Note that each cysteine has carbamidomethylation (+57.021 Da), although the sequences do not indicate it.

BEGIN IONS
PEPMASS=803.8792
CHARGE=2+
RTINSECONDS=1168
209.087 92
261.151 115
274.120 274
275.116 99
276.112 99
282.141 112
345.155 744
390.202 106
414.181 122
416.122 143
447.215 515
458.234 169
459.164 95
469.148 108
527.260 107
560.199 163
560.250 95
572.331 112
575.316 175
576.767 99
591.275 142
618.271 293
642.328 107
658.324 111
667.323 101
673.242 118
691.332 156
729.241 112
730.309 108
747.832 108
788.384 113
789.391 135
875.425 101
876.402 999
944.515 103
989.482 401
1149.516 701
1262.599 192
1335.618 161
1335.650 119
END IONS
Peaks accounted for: 261.151 is y2+ +NK | 390.202 is y3+ +E | 447.215 is y4+ +G | 575.316 is y5+ +K | 876.402 is y8+ +GDE | 989.482 is y9+ +I | 1149.516 is y10+ +C | 1262.599 is y11+ +L | 667.323 is y12++ +A | 274.120 is b2+ +LC | 345.155 is b3+ +A | 458.234 is b4+ +L | 618.271 is b5+ +C | 788.384 is b7+ +IG | 658.324 is y12-H2O++
Likeliest peptide: LCALCIGDEKGENK - 0.99
Mods: only the fixed ones
Calculated mass: 1605.7491 Da
Mass error: -3.3 ppm
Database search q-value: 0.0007
Protein: Lactotransferrin (Ltf, P08071)
Residues: 519-532
Protein's organism: Mus musculus

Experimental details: The origin of the sample is Mus musculus. Experimental condition: material: spleen macrophages; health: beta-thalassemia; genotype: Hbbth3/+ (heterozygous beta1/beta2 globin deletion). The peptides come from proteins digested with trypsin. Mass spectrometer: timsTOF Pro 2.